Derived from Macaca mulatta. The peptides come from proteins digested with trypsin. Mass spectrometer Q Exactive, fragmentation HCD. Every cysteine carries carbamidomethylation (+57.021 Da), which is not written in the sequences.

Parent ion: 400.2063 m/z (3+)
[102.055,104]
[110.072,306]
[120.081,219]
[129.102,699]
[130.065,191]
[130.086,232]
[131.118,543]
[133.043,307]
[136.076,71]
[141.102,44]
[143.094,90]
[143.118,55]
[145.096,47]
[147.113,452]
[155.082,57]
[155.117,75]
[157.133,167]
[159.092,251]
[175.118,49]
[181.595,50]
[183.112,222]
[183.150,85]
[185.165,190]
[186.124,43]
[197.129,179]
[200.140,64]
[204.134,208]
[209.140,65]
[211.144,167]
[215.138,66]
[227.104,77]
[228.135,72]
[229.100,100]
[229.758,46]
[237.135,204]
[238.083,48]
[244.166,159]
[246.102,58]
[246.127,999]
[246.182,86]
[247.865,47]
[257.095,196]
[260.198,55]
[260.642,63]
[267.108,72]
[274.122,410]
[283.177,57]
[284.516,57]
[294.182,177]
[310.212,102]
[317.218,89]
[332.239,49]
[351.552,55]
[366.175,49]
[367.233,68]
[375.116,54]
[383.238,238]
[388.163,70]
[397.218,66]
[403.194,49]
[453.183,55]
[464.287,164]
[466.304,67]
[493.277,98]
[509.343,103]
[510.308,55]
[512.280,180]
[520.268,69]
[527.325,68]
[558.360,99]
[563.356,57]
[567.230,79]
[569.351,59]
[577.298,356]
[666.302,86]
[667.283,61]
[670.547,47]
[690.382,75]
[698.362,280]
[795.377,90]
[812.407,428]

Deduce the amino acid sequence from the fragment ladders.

With a charge of 3+, the precursor at m/z 400.2063 amounts to 1197.597 Da as a neutral molecule.

Beginning at water plus a proton (19.018), read the y ions from the C-terminus:
y1 147.113: +128.095 = K
y2 246.182: +99.069 = V
y3 383.238: +137.056 = H
y4 512.280: +129.042 = E
y5 698.362: +186.082 = W
y6 812.407: +114.045 = N
From the final y ion to the full peptide (MH+): 386.20 = unidentified residues

Partial sequence: [386.20 Da]NWEHVK.

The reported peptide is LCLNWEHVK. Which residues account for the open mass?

LC(cam)L weighs 386.199, for the gap of 386.20.
The peptide's calculated mass is 1197.596 Da.

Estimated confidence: secure, 99%
Ion assignments: imm E = 102.055 | imm H = 110.072 | y1-H2O = 129.102 | y1-NH3 = 130.086 | imm C(cam) = 133.043 | y1 = 147.113 | imm W = 159.092 | a2 = 246.127 | y2 = 246.182 | b2 = 274.122 | EHV internal = 366.175 | y3 = 383.238 | CLN internal = 388.163 | y4 = 512.280 | NWEH internal = 567.230 | y5 = 698.362 | y6-NH3 = 795.377 | y6 = 812.407